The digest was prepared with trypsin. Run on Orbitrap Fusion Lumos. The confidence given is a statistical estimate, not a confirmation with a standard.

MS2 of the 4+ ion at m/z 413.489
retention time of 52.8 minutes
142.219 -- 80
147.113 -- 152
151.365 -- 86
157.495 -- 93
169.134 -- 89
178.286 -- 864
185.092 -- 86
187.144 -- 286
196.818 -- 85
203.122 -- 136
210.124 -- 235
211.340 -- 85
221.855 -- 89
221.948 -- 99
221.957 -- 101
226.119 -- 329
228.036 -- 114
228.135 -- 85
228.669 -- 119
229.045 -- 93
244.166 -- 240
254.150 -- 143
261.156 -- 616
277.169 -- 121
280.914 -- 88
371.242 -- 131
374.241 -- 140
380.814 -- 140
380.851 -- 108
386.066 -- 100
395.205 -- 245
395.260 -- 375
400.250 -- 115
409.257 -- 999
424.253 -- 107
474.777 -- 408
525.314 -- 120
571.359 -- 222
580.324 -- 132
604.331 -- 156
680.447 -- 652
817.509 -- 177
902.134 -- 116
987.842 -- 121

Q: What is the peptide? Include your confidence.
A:
1. TIRIPVHMVETINK 99%

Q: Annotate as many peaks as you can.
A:
| m/z | ion |
|---|---|
| 147.113 | y1 |
| 261.156 | y2 |
| 374.241 | y3 |
| 604.331 | y5 |
| 371.242 | b3 |
| 680.447 | b6 |
| 817.509 | b7 |
| 409.257 | b7^2 |
| 474.777 | b8^2 |
| 400.250 | b7-H2O^2 |
| 580.324 | b10-NH3^2 |
| 187.144 | a2 |
| 228.135 | internal IN |

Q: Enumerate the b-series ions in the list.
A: b3, b6, b7 and b8.

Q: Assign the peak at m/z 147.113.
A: mz=147.113; ion=y1; description=the last residue (K), charge 1+

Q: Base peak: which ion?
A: You are looking at b7^2 at m/z 409.257, which corresponds to the first 7 residues (TIRIPVH), charge 2+.